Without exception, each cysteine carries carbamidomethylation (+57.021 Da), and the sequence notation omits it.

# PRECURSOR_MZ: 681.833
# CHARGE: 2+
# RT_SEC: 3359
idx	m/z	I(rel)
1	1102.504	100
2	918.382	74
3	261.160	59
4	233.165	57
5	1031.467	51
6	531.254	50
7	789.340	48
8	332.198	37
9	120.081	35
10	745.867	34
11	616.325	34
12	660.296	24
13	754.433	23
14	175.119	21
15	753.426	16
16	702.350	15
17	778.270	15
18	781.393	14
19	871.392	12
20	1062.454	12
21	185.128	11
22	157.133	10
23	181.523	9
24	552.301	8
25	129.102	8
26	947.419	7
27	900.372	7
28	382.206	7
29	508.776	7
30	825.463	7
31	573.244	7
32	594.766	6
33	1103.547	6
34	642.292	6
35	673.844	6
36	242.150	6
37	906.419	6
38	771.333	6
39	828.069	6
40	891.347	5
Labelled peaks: 175.119: y1 +R, 531.254: y5, 660.296: y6 +E, 789.340: y7 +E, 918.382: y8 +E, 1031.467: y9 +L, 1102.504: y10 +A, 261.160: b2 +FL, 332.198: b3 +A, 642.292: y6-H2O, 771.333: y7-H2O, 900.372: y8-H2O, 233.165: a2, 157.133: int. LA-CO, 185.128: int. LA, 120.081: imm. F
Sequence: FLALEEEPSGDR, very strong, 99%
Modified residues: none; Chemical formula: C59H91N15O22; Calculated mass: 1361.6463 Da; Explained intensity: 68%; Backbone bonds with an ion: 7 of 11; Protein match: Putative amino acid transporter AAT1 (AAT1, S8G5X3); Neutral mass: 1361.651 Da

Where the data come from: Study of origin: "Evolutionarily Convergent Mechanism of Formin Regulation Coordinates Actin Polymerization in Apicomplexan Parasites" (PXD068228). Origin (species): Toxoplasma gondii ME49. Sample details: strain: ME49; extract: in-gel tryptic digest. Digestion was done with trypsin. Instrument = Orbitrap Eclipse.